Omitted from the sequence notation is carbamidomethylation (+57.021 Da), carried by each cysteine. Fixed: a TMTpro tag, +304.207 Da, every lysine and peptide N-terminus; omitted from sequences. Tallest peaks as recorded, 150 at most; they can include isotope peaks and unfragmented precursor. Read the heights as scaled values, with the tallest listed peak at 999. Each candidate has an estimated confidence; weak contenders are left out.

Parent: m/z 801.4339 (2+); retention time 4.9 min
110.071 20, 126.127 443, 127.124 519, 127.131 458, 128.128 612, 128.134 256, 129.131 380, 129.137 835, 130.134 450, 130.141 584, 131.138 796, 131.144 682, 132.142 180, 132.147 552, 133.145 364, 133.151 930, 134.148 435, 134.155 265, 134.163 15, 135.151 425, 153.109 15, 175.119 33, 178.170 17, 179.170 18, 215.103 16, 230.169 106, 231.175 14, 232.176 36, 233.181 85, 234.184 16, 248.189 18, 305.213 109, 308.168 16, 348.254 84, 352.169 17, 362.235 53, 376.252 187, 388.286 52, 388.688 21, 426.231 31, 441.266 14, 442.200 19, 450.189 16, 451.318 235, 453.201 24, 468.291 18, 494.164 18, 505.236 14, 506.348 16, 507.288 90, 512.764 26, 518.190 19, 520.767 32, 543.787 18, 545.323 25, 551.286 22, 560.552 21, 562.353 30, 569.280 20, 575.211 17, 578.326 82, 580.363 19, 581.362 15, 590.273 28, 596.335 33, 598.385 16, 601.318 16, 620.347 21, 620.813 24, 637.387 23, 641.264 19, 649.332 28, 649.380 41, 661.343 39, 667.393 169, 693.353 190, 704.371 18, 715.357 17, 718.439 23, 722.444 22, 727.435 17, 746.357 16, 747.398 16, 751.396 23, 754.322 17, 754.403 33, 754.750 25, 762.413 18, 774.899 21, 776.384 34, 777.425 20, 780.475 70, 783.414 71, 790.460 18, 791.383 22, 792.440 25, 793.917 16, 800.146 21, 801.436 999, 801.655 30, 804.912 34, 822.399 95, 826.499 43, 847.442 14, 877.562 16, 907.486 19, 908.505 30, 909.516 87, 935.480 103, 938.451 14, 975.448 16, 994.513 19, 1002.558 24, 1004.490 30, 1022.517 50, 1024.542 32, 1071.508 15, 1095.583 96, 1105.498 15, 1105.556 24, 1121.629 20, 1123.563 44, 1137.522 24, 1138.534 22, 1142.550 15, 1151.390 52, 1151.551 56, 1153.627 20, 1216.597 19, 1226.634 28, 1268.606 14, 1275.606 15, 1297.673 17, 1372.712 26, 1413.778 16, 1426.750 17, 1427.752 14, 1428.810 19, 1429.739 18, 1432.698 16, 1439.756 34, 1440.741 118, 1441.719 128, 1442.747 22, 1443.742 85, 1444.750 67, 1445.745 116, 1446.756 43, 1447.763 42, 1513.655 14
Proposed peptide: AMADELSEK
Chance of being right: 0.99
Elemental formula: C56[13C]14H118N12[15N]4O23S | Calculated mass: 1600.8628 Da | Error: -5.9 ppm | Explained intensity: 81% | Cleavages seen: 8 of 8 | Source protein: Caveolin-1 (CAV1, Q03135) | Location: 31-39 | Species: Homo sapiens | Residues whose order the peaks leave open: none
Fragment annotation: precursor^2 801.436; reporter 133.151; reporter 129.137; reporter 131.138; reporter 131.144; reporter 128.128; reporter 130.141; reporter 132.147; reporter 127.124; reporter 127.131; reporter 130.134; reporter 126.127; reporter 134.148; reporter 135.151; reporter 129.131; reporter 133.145; reporter 134.155; reporter 128.134; y1 451.318; b4 693.353; b1 376.252; reporter 132.142; y3 667.393; cleaved tag 305.213; b6 935.480; y7 1095.583; b5 822.399; b2 507.288; y5 909.516; a1 348.254; b3 578.326; y4 780.475; b8 1151.551; b7 1022.517; a8 1123.563; y3-H2O 649.380; y6 1024.542; y2-H2O 562.353; b7-H2O 1004.490; y8 1226.634; precursor-H2O^2 792.440; y2 580.363; a7 994.513; a6 907.486; y2 isotope 581.362

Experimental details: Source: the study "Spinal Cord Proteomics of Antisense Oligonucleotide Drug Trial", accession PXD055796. The sample analysed here came from Homo sapiens. Sample details: run type: fraction series; material: spinal cord tissue; extract: high-pH reversed-phase peptide fraction; fraction: 57. enzyme=trypsin. Acquisition: HCD on Orbitrap Astral.